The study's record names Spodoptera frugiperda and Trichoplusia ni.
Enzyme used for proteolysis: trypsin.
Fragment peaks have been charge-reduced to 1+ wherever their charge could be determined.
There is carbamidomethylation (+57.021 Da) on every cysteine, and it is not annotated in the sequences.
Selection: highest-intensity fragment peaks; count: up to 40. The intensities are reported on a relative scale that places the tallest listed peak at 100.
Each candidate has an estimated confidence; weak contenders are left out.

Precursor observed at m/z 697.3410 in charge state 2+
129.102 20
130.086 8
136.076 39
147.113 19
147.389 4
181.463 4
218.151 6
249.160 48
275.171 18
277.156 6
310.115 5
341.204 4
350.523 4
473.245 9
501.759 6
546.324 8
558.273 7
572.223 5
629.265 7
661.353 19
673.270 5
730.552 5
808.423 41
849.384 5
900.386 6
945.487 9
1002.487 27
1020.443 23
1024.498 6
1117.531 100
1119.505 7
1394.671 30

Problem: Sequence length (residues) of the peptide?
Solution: Number of residues: 13.

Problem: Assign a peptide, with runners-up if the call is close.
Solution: YIDGHFDTAVGAK
Reliability: secure

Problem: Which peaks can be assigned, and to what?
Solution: y1 = 147.11, y2 = 218.15, y3 = 275.17, y6 = 546.32, y7 = 661.35, y8 = 808.42, y9 = 945.49, y9^2+ = 473.25, y10 = 1002.49, y10^2+ = 501.76, y11 = 1117.53, b2 = 277.16, b9 = 1020.44, b10 = 1119.51, y1-H2O = 129.10, y1-NH3 = 130.09, a2 = 249.16, DGH internal = 310.12, Y immonium = 136.08

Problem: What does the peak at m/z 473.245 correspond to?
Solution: That peak, m/z 473.245, is y9^2+: the last 9 residues (HFDTAVGAK), charge 2+.